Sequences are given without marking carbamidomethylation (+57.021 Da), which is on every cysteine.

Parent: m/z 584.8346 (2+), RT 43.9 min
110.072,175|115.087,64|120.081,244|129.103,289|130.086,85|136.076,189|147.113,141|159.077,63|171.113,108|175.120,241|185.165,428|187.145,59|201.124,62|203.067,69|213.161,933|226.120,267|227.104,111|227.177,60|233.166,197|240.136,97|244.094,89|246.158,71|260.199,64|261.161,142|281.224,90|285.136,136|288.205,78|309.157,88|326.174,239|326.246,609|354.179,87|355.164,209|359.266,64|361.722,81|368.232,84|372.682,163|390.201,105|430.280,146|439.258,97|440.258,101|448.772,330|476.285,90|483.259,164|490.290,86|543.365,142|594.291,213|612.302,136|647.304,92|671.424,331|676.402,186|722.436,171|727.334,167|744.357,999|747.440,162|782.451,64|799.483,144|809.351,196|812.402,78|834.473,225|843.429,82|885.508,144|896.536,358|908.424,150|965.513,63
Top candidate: VLLVPGAEKEN, probability 0.99
Molecular formula: C52H89N13O17
Monoisotopic mass: 1167.6499 Da
Intensity explained: 39%
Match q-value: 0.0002
Source protein: Synaptic vesicle membrane protein VAT-1 homolog (VAT1, A0A6J2AVD9)
Protein positions: 390-400
Species: Zalophus californianus
Observed mass: 1167.655 Da
Marked peaks:
110.072,175 = unknown|115.087,64 = unknown|120.081,244 = unknown|129.103,289 = unknown|130.086,85 = unknown|136.076,189 = unknown|147.113,141 = unknown|159.077,63 = unknown|171.113,108 = unknown|175.120,241 = unknown|185.165,428 = a(2)|187.145,59 = unknown|201.124,62 = unknown|203.067,69 = unknown|213.161,933 = b(2)|226.120,267 = internal PGA|227.104,111 = unknown|227.177,60 = unknown|233.166,197 = unknown|240.136,97 = unknown|244.094,89 = y(2)-H2O|246.158,71 = unknown|260.199,64 = unknown|261.161,142 = unknown|281.224,90 = unknown|285.136,136 = unknown|288.205,78 = unknown|309.157,88 = unknown|326.174,239 = unknown|326.246,609 = b(3)|354.179,87 = unknown|355.164,209 = internal PGAE|359.266,64 = unknown|361.722,81 = unknown|368.232,84 = unknown|372.682,163 = y(7)^2|390.201,105 = y(3)|430.280,146 = unknown|439.258,97 = unknown|440.258,101 = unknown|448.772,330 = unknown|476.285,90 = unknown|483.259,164 = internal PGAEK|490.290,86 = unknown|543.365,142 = unknown|594.291,213 = unknown|612.302,136 = internal PGAEKE|647.304,92 = y(6)|671.424,331 = unknown|676.402,186 = unknown|722.436,171 = unknown|727.334,167 = y(7)-NH3|744.357,999 = y(7)|747.440,162 = unknown|782.451,64 = unknown|799.483,144 = unknown|809.351,196 = unknown|812.402,78 = unknown|834.473,225 = unknown|843.429,82 = y(8)|885.508,144 = unknown|896.536,358 = unknown|908.424,150 = unknown|965.513,63 = unknown

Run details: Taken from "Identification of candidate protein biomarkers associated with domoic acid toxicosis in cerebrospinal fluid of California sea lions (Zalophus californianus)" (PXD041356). Species of origin: Zalophus californianus. Proteins were digested with trypsin. Measurements were performed with Orbitrap Fusion Lumos as the instrument.